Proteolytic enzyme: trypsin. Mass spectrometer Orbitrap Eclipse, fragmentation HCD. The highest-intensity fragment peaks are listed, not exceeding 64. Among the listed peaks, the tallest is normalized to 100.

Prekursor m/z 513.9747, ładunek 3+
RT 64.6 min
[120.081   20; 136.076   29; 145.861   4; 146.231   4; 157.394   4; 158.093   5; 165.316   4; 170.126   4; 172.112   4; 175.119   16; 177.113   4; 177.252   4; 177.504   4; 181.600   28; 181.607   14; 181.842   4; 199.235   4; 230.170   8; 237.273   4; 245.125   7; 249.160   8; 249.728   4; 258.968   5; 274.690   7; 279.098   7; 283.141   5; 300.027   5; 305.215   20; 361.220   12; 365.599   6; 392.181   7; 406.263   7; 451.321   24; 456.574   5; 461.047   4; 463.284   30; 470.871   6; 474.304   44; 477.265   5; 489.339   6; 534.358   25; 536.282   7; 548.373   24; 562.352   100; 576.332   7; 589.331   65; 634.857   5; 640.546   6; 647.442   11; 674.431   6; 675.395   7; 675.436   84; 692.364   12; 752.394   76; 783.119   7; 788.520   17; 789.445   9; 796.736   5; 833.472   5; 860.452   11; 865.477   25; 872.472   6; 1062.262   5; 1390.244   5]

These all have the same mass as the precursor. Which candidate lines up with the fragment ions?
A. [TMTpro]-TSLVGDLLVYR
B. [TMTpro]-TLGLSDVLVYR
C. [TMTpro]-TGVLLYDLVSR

Choose C, [TMTpro]-TGVLLYDLVSR.

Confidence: very high, 99%
Annotated peaks: 175.119 = y1, 361.220 = y3, 474.304 = y4, 589.331 = y5, 752.394 = y6, 865.477 = y7, 406.263 = b1, 463.284 = b2, 562.352 = b3, 675.436 = b4, 788.520 = b5, 158.093 = y1-NH3, 245.125 = y2-NH3, 534.358 = a3, 647.442 = a4, 279.098 = YD internal, 392.181 = LYD internal, 136.076 = immonium Y, 305.215 = tag ion